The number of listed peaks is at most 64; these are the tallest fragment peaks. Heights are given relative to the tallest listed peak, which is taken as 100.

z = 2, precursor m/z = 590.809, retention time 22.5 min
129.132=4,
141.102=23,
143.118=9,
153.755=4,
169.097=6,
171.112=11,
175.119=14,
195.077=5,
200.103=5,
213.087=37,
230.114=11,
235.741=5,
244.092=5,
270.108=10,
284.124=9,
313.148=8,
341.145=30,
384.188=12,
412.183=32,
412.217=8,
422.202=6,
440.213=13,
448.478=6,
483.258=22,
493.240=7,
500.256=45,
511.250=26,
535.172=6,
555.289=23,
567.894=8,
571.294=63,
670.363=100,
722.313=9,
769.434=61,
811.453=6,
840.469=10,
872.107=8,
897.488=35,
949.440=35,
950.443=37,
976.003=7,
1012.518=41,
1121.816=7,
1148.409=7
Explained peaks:
- 175.119: y(1)+
- 500.256: y(5)+
- 571.294: y(6)+
- 670.363: y(7)+
- 769.434: y(8)+
- 840.469: y(9)+
- 897.488: y(10)+
- 1012.518: y(11)+
- 555.289: y(12)++
- 169.097: b(2)+
- 284.124: b(3)+
- 341.145: b(4)+
- 412.183: b(5)+
- 511.250: b(6)+
- 493.240: b(6)-H2O+
- 141.102: a(2)+
- 313.148: a(4)+
- 384.188: a(5)+
- 483.258: a(6)+
- 143.118: internal-AV-CO
- 171.112: internal-AV
- 213.087: internal-PD
- 244.092: internal-DGA
- 270.108: internal-PDG
- 440.213: internal-PDGAV
Rank 1: APDGAVVAGGPNR (0.99)
Chemical formula: C49H81N17O17 | Share of listed intensity explained: 78% | Cleavages seen: 9 of 12 | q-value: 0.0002 | Neutral mass: 1179.603 Da

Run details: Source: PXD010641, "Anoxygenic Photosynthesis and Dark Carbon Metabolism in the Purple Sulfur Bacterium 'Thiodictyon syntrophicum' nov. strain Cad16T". In terms of species, the sample is from Candidatus Thiodictyon syntrophicum str. Cad16. Sample details: strain: Cad16T; genome: GCA_002813775.1; material: cells from in situ dialysis bag culture; medium: autotrophic Pfennig's medium II; setting: Lake Cadagno chemocline, in situ. Peptides were generated by digestion with trypsin. The instrument was Q Exactive, and the fragmentation method was HCD.